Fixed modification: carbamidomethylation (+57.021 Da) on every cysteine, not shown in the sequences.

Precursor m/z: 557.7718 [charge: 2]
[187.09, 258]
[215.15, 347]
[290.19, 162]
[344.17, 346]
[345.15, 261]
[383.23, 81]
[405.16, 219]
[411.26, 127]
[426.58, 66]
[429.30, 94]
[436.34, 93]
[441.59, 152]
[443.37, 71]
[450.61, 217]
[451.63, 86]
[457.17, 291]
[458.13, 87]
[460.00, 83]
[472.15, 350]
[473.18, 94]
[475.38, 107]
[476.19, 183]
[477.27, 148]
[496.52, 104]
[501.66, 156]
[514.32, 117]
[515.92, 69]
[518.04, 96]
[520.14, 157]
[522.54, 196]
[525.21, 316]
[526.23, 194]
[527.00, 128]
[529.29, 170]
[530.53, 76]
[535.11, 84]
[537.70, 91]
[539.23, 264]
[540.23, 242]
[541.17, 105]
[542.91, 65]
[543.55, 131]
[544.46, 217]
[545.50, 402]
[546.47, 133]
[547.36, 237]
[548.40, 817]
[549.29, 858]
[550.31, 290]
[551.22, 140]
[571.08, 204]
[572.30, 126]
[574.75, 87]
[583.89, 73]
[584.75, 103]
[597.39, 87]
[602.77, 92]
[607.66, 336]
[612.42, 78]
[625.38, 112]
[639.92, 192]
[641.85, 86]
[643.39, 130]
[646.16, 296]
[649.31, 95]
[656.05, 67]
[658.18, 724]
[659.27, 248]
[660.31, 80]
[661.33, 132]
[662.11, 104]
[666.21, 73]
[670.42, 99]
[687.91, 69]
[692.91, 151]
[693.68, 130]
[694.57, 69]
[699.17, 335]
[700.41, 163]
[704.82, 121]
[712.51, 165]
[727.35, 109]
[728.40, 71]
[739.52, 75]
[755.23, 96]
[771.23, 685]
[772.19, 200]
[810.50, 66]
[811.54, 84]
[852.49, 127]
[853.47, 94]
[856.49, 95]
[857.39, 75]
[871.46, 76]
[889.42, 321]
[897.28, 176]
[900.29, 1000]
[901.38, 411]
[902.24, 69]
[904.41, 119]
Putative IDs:
1. TLEISVNSDH (very high, 99%)
PTMs: none
Elemental formula: C46H75N13O19
Precursor mass error: -1.0 ppm
Explained intensity: 33%
Protein's organism: Ceratopteris richardii
Neutral mass: 1113.529 Da
Order taken from the database: T1-L2, N7-H10
Interpreted peaks: a2 (187.09), b2 (215.15), b3 (344.17), b4 (457.17), b4 isotope (458.13), y4 (472.15), y4 isotope (473.18), parent-18(2+) (548.40), y5 (571.08), y6 (658.18), y6 isotope (659.27), y7 (771.23), y7 isotope (772.19), y8 (900.29), y8 isotope (901.38)

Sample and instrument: The sample was taken from Ceratopteris richardii. For digestion, trypsin was used. Source instrument: Orbitrap Fusion. The fragment scans are low resolution (about ±0.5 m/z).